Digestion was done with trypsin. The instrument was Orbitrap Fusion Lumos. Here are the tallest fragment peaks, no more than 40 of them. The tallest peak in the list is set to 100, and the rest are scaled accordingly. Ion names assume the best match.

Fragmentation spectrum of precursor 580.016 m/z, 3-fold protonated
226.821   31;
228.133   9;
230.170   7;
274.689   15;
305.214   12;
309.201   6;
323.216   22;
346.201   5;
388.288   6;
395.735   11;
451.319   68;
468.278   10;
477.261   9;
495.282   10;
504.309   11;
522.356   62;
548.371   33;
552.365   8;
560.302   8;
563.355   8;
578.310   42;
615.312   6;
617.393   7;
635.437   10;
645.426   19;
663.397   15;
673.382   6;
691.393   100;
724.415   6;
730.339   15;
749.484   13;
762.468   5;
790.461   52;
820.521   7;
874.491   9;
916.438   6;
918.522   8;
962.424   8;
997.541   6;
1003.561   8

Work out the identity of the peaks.
  228.133 internal VQ
  305.214 intact tag
  451.319 y1
  477.261 b2
  522.356 y2
  560.302 b3-H2O
  578.310 b3
  635.437 y3
  663.397 a4
  673.382 b4-H2O
  691.393 b4
  749.484 y4
  762.468 a5
  790.461 b5
  820.521 y5
  918.522 b6

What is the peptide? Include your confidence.
* (+304.21)-GDTLVQANLAK(+304.21) - near certain, 99%